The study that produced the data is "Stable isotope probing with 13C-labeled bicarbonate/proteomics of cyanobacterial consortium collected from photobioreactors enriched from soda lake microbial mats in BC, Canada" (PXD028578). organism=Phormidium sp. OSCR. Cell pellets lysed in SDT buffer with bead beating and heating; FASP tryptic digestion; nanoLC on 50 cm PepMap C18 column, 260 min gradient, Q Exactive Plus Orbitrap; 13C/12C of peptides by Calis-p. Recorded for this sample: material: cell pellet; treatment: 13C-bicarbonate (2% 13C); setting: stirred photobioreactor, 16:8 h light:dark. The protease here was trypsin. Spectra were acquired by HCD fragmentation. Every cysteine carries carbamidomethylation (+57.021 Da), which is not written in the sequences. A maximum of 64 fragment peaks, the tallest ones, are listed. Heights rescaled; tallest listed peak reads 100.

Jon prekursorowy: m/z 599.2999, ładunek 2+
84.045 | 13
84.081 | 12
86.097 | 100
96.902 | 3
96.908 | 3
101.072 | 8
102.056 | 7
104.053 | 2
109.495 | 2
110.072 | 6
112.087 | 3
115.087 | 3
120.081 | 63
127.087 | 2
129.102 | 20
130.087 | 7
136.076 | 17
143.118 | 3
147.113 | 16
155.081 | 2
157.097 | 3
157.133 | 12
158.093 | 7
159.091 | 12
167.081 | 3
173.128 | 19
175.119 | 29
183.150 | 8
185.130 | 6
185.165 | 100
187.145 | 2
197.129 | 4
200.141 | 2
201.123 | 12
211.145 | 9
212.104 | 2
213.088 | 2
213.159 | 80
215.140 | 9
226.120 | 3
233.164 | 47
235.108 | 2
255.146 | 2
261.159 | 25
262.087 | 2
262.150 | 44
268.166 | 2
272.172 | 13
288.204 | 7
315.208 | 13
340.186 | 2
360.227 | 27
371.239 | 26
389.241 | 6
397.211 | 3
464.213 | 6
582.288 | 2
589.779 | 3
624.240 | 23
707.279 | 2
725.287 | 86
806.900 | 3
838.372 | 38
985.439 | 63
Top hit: VLFITCSDSR
Confidence in the match: secure, 99%
Calculated monoisotopic mass: 1196.5860 Da
Error: -0.6 ppm
Matched intensity: 71%
Bond coverage: 7 of 9
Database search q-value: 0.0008
Order not fixed by the main ion series: V1-L2, S7-D8
Marked peaks: 185.165 -> a2, 86.097 -> imm L/I, 725.287 -> y6, 213.159 -> b2, 120.081 -> imm F, 985.439 -> y8, 233.164 -> int LF-CO, 262.150 -> y2, 838.372 -> y7, 175.119 -> y1, 360.227 -> b3, 261.159 -> int LF, 624.240 -> y5, 215.140 -> int IT, 158.093 -> y1-NH3, 464.213 -> y4, 197.129 -> int IT-H2O, 112.087 -> imm R-NH3, 187.145 -> int IT-CO, 707.279 -> y6-H2O, 262.087 -> int TC